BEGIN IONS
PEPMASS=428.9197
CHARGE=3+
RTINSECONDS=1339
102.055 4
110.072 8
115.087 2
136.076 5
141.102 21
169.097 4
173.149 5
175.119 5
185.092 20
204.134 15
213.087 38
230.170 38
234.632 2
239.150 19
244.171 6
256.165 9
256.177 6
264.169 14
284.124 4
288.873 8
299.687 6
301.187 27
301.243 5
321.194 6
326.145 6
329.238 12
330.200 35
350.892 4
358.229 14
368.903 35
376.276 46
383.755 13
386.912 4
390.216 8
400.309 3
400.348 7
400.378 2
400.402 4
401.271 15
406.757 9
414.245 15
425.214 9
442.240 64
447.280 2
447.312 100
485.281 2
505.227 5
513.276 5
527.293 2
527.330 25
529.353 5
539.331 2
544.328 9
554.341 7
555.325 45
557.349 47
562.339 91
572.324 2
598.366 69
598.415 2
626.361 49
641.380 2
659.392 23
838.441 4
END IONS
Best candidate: VRGELAPDAK[TMT6plex] - confident, 99%
Elemental formula: C53[13C]4H98N15[15N]O17; Mass error: -2.2 ppm; Cleavages seen: 7 of 9; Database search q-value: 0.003
Explained peaks: 102.055 [imm E]; 141.102 [internal-AP-CO]; 169.097 [internal-AP]; 185.092 [internal-PD-CO]; 213.087 [internal-PD]; 230.170 [tag ion]; 239.150 [b2-NH3]; 256.177 [b2]; 284.124 [internal-APD]; 321.194 [y4-H2O++]; 330.200 [y4++]; 376.276 [y1]; 414.245 [a4]; 425.214 [b4-NH3]; 442.240 [b4]; 447.312 [y2]; 527.330 [a5]; 544.328 [y3-H2O]; 555.325 [b5]; 562.339 [y3]; 598.366 [a6]; 626.361 [b6]; 641.380 [y4-H2O]; 659.392 [y4]; 838.441 [b8]

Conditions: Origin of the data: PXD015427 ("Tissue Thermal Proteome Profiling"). Species sampled: Rattus norvegicus. Peptides were produced with trypsin as the protease. Note that the data were acquired on Q Exactive with HCD fragmentation.